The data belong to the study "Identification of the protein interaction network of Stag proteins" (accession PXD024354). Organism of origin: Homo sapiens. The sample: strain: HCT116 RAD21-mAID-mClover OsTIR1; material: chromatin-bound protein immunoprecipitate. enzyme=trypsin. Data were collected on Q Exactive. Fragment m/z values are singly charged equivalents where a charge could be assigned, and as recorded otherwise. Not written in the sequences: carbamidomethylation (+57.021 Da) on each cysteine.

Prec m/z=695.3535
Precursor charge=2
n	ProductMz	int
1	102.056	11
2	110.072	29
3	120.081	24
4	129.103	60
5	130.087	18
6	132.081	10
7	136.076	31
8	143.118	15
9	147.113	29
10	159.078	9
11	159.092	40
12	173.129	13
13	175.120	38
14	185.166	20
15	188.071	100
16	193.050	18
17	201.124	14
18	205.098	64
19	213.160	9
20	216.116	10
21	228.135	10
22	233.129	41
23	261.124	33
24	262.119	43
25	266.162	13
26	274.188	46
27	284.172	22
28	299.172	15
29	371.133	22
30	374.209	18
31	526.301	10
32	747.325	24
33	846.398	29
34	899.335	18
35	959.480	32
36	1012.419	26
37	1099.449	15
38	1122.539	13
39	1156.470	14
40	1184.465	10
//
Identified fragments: 175.120: y1 +R | 274.188: y2 +V | 747.325: y6 | 846.398: y7 +V | 959.480: y8 +L | 1122.539: y9 +Y | 526.301: b5-H2O | 143.118: a2 | 374.209: LPY internal | 102.056: E immonium | 136.076: Y immonium
Matches: {"GLPYLVNEDDVR": 0.99}
Mods: none
Chemical formula: C61H96N16O21
Calculated mass: 1388.6936 Da
Bond coverage: 6 of 11
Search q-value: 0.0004
Protein match: RNA-binding protein 12B (RBM12B, Q8IXT5)
Species: Homo sapiens
Precursor neutral mass: 1388.692 Da